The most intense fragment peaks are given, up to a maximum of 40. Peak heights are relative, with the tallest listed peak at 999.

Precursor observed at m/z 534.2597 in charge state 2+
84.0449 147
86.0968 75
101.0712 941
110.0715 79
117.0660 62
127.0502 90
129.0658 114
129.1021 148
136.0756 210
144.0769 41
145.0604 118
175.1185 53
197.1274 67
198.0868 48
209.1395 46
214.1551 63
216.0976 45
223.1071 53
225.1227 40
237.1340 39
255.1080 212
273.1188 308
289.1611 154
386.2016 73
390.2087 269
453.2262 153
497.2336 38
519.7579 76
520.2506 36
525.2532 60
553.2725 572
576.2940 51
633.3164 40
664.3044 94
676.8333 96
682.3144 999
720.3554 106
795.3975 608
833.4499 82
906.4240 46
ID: GSQIEYTGGR
ID confidence: secure
Other candidates: -
Elemental formula: C44H70N14O17; Cleavages seen: 7 of 9; Protein match: Protein disulfide-isomerase (100121753, A0A7M7G6G1); Taxon: Nasonia vitripennis; Order not fixed by the main ion series: G1-S2
Fragment matches:
84.0449: imm E-H2O
86.0968: imm L/I
101.0712: imm Q
117.0660: a2
127.0502: b2-H2O
136.0756: imm Y
145.0604: b2
175.1185: y1
198.0868: internal SQ-H2O
216.0976: internal SQ
255.1080: b3-H2O
273.1188: b3
289.1611: y3
386.2016: b4
390.2087: y4
453.2262: y8-H2O²⁺
497.2336: b5-H2O
525.2532: p-H2O²⁺
553.2725: y5
664.3044: y6-H2O
682.3144: y6
795.3975: y7
906.4240: y8-NH3

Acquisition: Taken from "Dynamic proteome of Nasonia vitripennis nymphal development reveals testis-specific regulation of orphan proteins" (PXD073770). The sample material stems from Nasonia vitripennis. Digested with trypsin. Data were collected on Q Exactive HF.